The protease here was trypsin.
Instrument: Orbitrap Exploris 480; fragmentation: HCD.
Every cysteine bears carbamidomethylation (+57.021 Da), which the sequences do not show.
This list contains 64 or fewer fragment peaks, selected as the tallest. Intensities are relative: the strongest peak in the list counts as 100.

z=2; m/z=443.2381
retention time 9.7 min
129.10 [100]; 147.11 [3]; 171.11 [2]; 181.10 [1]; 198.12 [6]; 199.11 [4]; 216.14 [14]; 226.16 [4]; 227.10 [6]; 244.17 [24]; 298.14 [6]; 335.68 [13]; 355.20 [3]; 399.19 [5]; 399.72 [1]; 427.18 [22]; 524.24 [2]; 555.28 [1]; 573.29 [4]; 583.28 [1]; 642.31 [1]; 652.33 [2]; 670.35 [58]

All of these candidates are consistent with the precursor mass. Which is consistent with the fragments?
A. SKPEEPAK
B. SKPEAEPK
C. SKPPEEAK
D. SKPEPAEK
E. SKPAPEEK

Final answer: B, SKPEAEPK.

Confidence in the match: very high
Peak annotations:
ion	m/z
y1-H2O+	129.10
y1+	147.11
b2-H2O+	198.12
b2-NH3+	199.11
b2+	216.14
y2-H2O+	226.16
int. PE	227.10
y2+	244.17
int. PEA	298.14
y6++	335.68
y3-H2O+	355.20
y7++	399.72
int. PEAE	427.18
int. PEAEP	524.24
y5-H2O+	555.28
y5+	573.29
b6+	642.31
y6-H2O+	652.33
y6+	670.35